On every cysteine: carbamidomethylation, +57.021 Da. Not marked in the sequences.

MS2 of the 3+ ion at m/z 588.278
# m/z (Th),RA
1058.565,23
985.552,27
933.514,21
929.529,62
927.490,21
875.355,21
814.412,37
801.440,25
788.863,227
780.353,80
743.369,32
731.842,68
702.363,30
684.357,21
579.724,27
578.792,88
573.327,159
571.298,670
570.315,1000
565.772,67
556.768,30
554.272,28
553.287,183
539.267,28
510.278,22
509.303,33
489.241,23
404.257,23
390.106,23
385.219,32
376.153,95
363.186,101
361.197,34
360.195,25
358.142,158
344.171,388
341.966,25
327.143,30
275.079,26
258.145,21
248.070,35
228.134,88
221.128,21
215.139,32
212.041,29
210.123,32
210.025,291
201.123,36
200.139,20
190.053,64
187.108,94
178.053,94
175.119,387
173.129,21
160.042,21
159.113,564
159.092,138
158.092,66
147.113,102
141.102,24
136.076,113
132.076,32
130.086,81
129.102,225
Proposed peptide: SVNCDEEKVEPLSEK
Confidence: very high
PTMs: only the fixed ones | Molecular formula: C72H119N19O30S | Matched intensity: 29% | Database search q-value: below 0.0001 | Observed mass: 1761.812 Da | Stretches of unproven order: S1-V2, C4-E6, P11-L12, S13-E14
Fragment matches:
| m/z | ion |
|---|---|
| 129.102 | y1-H2O |
| 130.086 | y1-NH3 |
| 147.113 | y1 |
| 159.113 | a2 |
| 187.108 | b2 |
| 258.145 | y2-H2O |
| 363.186 | y3 |
| 390.106 | internal NCD |
| 573.327 | y5 |
| 684.357 | y6-H2O |
| 702.363 | y6 |
| 731.842 | y12^2 |
| 780.353 | y13-NH3^2 |
| 788.863 | y13^2 |
| 801.440 | y7 |
| 929.529 | y8 |
| 1058.565 | y9 |

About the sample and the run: Taxonomy: Drosophila melanogaster. Conditions of this sample: material: whole larvae lysate; extract: anti-Myc immunoprecipitation. Enzymatic digestion was performed using trypsin. MS/MS acquired on Q Exactive.